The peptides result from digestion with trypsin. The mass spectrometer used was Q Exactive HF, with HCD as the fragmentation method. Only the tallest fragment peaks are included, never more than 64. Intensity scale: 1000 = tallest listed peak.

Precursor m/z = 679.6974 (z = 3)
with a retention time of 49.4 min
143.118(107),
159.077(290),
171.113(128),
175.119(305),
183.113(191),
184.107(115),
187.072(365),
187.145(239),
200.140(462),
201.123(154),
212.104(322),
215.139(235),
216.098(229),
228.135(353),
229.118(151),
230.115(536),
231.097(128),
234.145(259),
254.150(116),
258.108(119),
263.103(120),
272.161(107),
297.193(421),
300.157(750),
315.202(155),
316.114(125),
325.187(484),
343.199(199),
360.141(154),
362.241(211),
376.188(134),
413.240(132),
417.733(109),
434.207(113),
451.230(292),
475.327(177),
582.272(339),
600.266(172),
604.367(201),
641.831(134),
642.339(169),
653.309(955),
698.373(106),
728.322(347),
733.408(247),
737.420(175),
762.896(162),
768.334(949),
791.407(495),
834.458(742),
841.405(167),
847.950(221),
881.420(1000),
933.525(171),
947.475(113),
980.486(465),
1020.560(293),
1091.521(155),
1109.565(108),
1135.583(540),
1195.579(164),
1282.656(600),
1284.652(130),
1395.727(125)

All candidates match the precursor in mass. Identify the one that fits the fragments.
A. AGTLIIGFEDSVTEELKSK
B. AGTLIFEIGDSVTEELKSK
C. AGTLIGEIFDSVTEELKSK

AGTLIGEIFDSVTEELKSK, choice C. Ion types: b and y; matched: 14 for A, 14 for B and 20 for C.

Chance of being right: 99%
Explained peaks: 300.157 internal IGE, 834.458 y(7), 1282.656 y(11), 1135.583 y(10), 230.115 b(3), 791.407 y(14)++, 325.187 b(4)-H2O, 212.104 b(3)-H2O, 1020.560 y(9), 234.145 y(2), 733.408 y(6), 847.950 y(15)++, 362.241 y(3), 604.367 y(5), 343.199 b(4), 475.327 y(4), 737.420 b(8)-H2O, 933.525 y(8), 642.339 b(7), 762.896 y(13)++, 315.202 a(4), 360.141 internal TEE, 376.188 internal IFD, 641.831 y(11)++, 413.240 internal LIGE, 1395.727 y(12), 254.150 internal GTL-H2O, 417.733 y(7)++, 272.161 internal GTL, 698.373 y(12)++